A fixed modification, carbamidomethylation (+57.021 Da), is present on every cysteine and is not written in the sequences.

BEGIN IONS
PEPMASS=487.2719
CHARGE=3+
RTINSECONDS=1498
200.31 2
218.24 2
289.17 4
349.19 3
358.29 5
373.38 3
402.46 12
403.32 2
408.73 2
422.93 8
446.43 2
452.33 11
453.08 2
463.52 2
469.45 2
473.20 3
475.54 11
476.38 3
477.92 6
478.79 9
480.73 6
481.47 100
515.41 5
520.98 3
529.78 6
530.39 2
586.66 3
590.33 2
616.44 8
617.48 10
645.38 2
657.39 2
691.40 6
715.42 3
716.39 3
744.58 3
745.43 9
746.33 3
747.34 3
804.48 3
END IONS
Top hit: KIGEESAETIIAAK
Probability correct: 99%
Chemical formula: C63H110N16O23 | Theoretical neutral mass: 1458.7930 Da | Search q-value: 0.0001 | Order not shown by the fragments: K1-E5, A13-K14
Explained peaks:
481.47	parent-H2O+++
402.46	y4
452.33	y9++
745.43	y7
616.44	y6
422.93	b8++
529.78	b10++
515.41	y5
358.29	b7++
289.17	y3
746.33	y7 isotope
473.20	b9++
715.42	b7
373.38	y7++
408.73	y8++
403.32	y4 isotope
218.24	y2

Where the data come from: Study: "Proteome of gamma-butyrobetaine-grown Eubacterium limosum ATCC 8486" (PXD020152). Source species: Eubacterium limosum. The digest was prepared with trypsin. The measurements were made on Orbitrap Fusion. The fragment scans are low resolution (about ±0.5 m/z).